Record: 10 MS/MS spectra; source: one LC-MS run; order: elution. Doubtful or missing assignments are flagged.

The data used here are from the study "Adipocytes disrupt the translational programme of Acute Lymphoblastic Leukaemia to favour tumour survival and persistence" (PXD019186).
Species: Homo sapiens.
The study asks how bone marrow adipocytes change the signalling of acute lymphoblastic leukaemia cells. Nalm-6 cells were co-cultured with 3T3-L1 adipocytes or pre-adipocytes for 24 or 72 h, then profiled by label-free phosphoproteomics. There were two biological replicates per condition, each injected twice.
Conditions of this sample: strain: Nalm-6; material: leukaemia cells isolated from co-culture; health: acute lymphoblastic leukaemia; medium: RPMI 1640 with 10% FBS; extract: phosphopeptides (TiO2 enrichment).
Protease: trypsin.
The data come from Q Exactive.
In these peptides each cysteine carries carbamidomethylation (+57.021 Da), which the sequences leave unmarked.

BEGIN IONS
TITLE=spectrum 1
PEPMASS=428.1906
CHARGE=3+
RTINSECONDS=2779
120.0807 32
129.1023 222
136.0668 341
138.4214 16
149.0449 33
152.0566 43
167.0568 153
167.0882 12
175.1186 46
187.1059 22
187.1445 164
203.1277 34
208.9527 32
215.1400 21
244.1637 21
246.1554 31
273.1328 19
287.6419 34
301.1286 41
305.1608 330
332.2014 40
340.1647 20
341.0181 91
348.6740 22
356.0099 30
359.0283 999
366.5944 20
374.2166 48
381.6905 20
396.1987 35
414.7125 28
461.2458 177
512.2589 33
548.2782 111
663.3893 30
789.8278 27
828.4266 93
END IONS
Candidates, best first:
#1 YHGLS(ph)PSSQAR: 90%
Annotation:
- y1, 175.12
- y2, 246.16
- a2, 273.13
- b2, 301.13
- y3, 374.22
- y4, 461.25
- y5, 548.28

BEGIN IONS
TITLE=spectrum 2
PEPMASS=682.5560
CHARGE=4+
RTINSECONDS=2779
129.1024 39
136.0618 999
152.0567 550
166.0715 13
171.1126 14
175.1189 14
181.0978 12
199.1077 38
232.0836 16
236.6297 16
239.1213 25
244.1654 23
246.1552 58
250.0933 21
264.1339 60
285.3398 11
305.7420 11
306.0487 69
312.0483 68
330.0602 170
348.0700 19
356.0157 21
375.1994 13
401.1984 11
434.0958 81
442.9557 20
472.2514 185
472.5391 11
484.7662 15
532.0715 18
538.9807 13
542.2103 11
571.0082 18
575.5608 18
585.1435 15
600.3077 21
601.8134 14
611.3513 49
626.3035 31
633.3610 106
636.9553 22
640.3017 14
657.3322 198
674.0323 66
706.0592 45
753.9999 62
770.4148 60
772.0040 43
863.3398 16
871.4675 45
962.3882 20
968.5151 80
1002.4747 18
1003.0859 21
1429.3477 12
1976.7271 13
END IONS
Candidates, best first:
#1 QKSS(ph)PVNNHHS(ph)PGQTPTLGQPEAR: 40%
#2 QKSS(ph)PVNNHHSPGQT(ph)PTLGQPEAR: 15%
#3 QKSSPVNNHHS(ph)PGQT(ph)PTLGQPEAR: 10%
#4 QKS(ph)SPVNNHHS(ph)PGQTPTLGQPEAR: 10%
The peaks do not settle the modification site.
Annotation (best match):
- y1, 175.12
- y4^2, 236.63
- y2, 246.16
- y3, 375.20
- y4, 472.25
- y9^2, 484.77
- y5, 600.31
- y6-17, 640.30
- y6, 657.33
- y7, 770.41
- y8, 871.47
- y9, 968.52

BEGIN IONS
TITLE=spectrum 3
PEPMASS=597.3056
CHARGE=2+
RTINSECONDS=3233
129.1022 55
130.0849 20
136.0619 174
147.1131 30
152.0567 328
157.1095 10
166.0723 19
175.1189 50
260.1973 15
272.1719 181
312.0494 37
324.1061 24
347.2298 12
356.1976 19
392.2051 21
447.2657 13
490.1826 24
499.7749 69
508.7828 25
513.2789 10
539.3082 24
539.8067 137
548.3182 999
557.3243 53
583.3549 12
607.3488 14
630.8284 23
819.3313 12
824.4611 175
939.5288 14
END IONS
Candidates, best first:
#1 RALLETAS(ph)PR: 80%
#2 RALLET(ph)ASPR: 10%
The peaks do not settle the modification site.
Annotation (best match):
- y1-18, 157.11
- y1, 175.12
- y2, 272.17
- y5-98, 513.28
- parent-98^2, 548.32
- b5, 583.35
- b8-98, 824.46
- y9-98, 939.53

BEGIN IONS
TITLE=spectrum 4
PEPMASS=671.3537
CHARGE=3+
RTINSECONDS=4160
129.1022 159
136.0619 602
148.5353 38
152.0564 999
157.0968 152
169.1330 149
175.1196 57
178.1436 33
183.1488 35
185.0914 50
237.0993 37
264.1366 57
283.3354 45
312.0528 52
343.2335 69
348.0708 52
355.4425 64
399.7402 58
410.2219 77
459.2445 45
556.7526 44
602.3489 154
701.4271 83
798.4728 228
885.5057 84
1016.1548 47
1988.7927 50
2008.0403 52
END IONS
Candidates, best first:
#1 SPSGPVKS(ph)PPLSPVGTTPVK: 65%
#2 SPS(ph)GPVKSPPLSPVGTTPVK: 15%
#3 S(ph)PSGPVKSPPLSPVGTTPVK: 10%
The peaks do not settle the modification site.
Annotation (best match):
- y1-18, 129.10
- a2, 157.10
- b2, 185.09
- y3, 343.23
- y8^2, 399.74
- b9-98^2, 410.22
- y6, 602.35
- y7, 701.43
- y8, 798.47
- y9, 885.51

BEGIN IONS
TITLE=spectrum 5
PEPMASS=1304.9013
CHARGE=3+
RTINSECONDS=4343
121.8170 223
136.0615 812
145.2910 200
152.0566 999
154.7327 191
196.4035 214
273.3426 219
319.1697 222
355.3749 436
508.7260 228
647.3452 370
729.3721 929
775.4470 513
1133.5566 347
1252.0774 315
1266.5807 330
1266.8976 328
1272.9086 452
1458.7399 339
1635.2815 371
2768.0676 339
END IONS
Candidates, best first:
#1 EGETQGVAFEHESPADFQNSQS(ph)PVQDQDKSQLSGR: 25%
#2 EGETQGVAFEHES(ph)PADFQNSQSPVQDQDKSQLSGR: 20%
#3 EGETQGVAFEHESPADFQNS(ph)QSPVQDQDKSQLSGR: 5%
#4 EGET(ph)QGVAFEHESPADFQNSQSPVQDQDKSQLSGR: 5%
The peaks do not settle the modification site.
Annotation (best match):
- y3, 319.17
- y6, 647.35
- y13^2, 729.37
- y7, 775.45
- y10, 1133.56

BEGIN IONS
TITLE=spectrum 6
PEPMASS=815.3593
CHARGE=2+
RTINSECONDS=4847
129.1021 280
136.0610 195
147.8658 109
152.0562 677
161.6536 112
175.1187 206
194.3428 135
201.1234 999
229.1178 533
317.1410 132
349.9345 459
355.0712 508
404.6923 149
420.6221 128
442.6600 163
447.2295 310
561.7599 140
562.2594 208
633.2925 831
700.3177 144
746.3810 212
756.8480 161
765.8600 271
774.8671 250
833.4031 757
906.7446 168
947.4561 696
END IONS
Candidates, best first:
#1 DISS(ph)SLNSLADSNAR: 45%
#2 DISSS(ph)LNSLADSNAR: 35%
#3 DIS(ph)SSLNSLADSNAR: 15%
The peaks do not settle the modification site.
Annotation (best match):
- y1, 175.12
- a2, 201.12
- b2, 229.12
- y4, 447.23
- y5, 562.26
- y6, 633.29
- y7, 746.38
- y8, 833.40
- y9, 947.46

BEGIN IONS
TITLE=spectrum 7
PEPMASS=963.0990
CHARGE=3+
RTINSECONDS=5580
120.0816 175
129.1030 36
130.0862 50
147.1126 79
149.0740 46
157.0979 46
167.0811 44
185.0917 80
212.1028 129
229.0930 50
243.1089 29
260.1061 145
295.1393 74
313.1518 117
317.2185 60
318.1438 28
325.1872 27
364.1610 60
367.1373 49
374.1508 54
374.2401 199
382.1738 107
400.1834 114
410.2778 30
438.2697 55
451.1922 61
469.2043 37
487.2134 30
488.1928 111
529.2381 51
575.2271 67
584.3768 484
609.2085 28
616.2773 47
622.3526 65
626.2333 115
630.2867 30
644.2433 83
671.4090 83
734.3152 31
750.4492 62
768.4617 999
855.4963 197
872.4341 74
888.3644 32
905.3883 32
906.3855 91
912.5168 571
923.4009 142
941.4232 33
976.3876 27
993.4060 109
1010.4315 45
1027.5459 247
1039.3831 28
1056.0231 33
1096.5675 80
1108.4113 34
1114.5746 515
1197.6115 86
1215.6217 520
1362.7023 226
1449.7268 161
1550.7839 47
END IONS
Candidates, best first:
#1 MQNNSS(ph)PSISPNTSFTSDGSPSPLGGIK: 70%
#2 MQNNSSPSIS(ph)PNTSFTSDGSPSPLGGIK: 15%
#3 MQNNSSPS(ph)ISPNTSFTSDGSPSPLGGIK: 10%
The peaks do not settle the modification site.
Annotation (best match):
- immonium F, 120.08
- y1-18, 129.10
- y1-17, 130.09
- y1, 147.11
- PS-28 internal, 157.10
- PS-18 internal, 167.08
- PS internal, 185.09
- PN internal, 212.10
- NN internal, 229.09
- QN internal, 243.11
- b2, 260.11
- PNT-18 internal, 295.14
- PNT internal, 313.15
- y3, 317.22
- PLGG internal, 325.19
- b3, 374.15
- y4, 374.24
- SPNT internal, 400.18
- PLGGI internal, 438.27
- b4, 488.19
- b5, 575.23
- y6, 584.38
- b6-98, 644.24
- y7, 671.41
- y8-18, 750.45
- y8, 768.46
- y9, 855.50
- y18-18^2, 872.43
- y10, 912.52
- b9-98, 941.42
- y11, 1027.55
- b9, 1039.38
- y12-18, 1096.57
- b10-18, 1108.41
- y12, 1114.57
- y13-18, 1197.61
- y13, 1215.62
- y14, 1362.70
- y15, 1449.73
- y16, 1550.78

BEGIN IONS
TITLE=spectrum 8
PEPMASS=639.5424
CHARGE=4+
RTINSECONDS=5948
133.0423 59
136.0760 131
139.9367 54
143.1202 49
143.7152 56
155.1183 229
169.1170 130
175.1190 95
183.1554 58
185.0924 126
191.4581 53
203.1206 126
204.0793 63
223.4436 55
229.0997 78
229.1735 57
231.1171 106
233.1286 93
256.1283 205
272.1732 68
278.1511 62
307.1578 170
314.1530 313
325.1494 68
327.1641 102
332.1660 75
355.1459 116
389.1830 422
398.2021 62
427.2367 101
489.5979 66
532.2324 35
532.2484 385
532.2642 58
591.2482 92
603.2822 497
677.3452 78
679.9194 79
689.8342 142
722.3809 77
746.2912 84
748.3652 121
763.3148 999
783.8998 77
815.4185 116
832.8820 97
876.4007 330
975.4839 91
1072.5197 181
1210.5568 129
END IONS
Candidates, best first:
#1 VMTIPYQPMPASS(ph)PVICAGGQDR: 55%
#2 VMTIPYQPMPAS(ph)SPVICAGGQDR: 15%
#3 VMTIPY(ph)QPMPASSPVICAGGQDR: 10%
#4 VMT(ph)IPYQPMPASSPVICAGGQDR: 5%
The peaks do not settle the modification site.
Annotation (best match):
- immonium C(cam), 133.04
- immonium Y, 136.08
- y1, 175.12
- a2, 203.12
- PM internal, 229.10
- b2, 231.12
- PAS internal, 256.13
- b3-18, 314.15
- b3, 332.17
- PYQ internal, 389.18
- b4-18, 427.24
- y5, 532.25
- y6, 603.28
- y7-17, 746.29
- y7, 763.31
- b7-18, 815.42
- y8, 876.40
- y10, 1072.52

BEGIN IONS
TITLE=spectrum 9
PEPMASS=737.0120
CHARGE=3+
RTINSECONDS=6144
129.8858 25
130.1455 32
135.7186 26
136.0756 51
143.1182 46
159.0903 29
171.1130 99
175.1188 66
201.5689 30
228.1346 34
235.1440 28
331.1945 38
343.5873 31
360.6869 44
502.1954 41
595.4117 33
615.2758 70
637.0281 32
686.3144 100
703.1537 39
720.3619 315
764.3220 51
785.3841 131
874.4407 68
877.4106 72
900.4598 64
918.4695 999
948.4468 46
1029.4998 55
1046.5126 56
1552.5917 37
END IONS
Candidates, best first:
#1 VY(ph)SSSEFLAVQPTPTFAER: 25%
#2 VYSSS(ph)EFLAVQPTPTFAER: 15%
#3 VYSS(ph)SEFLAVQPTPTFAER: 10%
#4 VYS(ph)SSEFLAVQPTPTFAER: 10%
The peaks do not settle the modification site.
Annotation (best match):
- immonium Y, 136.08
- AV-28 internal, 143.12
- AV internal, 171.11
- y1, 175.12
- VQ internal, 228.13
- y6^2, 360.69
- y6, 720.36
- y8-18, 900.46
- y8, 918.47
- y9-17, 1029.50
- y9, 1046.51

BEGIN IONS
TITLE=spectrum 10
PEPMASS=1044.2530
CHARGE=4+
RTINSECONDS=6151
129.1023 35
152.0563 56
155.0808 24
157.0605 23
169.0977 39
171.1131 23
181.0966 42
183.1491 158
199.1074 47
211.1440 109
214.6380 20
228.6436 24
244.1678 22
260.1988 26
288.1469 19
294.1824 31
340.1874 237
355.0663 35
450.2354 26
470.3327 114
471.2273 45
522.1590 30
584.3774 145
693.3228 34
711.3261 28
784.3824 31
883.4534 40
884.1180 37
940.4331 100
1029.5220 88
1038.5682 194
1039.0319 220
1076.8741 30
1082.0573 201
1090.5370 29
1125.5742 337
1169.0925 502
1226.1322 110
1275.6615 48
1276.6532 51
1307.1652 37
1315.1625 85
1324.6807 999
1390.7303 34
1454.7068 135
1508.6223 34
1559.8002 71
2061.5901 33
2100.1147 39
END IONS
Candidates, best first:
#1 SSS(ph)PTSSLTQPIEMPTLSSSPTEERPTVGPGQQDNPLLK: 30%
#2 SS(ph)SPTSSLTQPIEMPTLSSSPTEERPTVGPGQQDNPLLK: 15%
#3 S(ph)SSPTSSLTQPIEMPTLSSSPTEERPTVGPGQQDNPLLK: 5%
The peaks do not settle the modification site.
Annotation (best match):
- y1-18, 129.10
- GP internal, 155.08
- b2-18, 157.06
- PT-28 internal, 171.11
- PT-18 internal, 181.10
- PI-28 internal, 183.15
- PT internal, 199.11
- PI internal, 211.14
- y2, 260.20
- PIE internal, 340.19
- y4, 470.33
- PIEM internal, 471.23
- b5-18, 522.16
- y5, 584.38
- y25^3, 883.45
- y19-18^2, 1029.52
- y20^2, 1082.06
- y21^2, 1125.57
- y22^2, 1169.09
- y25^2, 1324.68
- y27^2, 1454.71
- b14-18, 1508.62
- y29^2, 1559.80